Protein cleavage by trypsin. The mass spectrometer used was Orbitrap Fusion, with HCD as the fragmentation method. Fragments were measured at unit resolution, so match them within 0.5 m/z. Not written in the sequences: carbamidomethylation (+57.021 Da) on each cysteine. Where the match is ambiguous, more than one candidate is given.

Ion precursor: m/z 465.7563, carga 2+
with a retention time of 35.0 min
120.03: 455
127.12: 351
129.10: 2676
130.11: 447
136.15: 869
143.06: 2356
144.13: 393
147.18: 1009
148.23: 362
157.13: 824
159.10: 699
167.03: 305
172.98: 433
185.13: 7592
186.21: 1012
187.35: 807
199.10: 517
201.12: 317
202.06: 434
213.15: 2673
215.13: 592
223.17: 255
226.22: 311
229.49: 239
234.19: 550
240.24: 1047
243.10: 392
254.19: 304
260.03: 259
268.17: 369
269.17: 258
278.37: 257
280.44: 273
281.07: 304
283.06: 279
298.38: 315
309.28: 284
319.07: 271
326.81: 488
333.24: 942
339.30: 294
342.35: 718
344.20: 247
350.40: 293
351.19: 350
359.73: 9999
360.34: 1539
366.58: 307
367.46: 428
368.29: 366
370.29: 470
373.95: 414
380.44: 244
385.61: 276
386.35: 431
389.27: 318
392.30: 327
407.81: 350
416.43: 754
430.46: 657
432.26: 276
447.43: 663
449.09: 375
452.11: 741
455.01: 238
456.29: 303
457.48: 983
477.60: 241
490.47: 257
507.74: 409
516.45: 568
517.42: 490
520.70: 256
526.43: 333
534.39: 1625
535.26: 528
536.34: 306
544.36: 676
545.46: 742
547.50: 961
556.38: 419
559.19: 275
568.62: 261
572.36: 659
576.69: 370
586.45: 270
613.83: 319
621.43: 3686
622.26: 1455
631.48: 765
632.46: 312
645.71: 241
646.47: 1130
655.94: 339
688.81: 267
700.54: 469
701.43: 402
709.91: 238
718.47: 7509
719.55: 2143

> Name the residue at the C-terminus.
K, lysine.

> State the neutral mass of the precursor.
929.498 Da, which is the difference m/z − 1.00728 multiplied by 2.

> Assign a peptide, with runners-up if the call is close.
1) VLPSSNWK: 0.99

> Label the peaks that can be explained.
129.10 y1-18; 147.18 y1; 159.10 immonium W; 185.13 a2; 213.15 b2; 333.24 y2; 359.73 y6^2; 534.39 y4; 535.26 y4 isotope; 621.43 y5; 622.26 y5 isotope; 718.47 y6; 719.55 y6 isotope

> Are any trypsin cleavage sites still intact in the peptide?
It has none.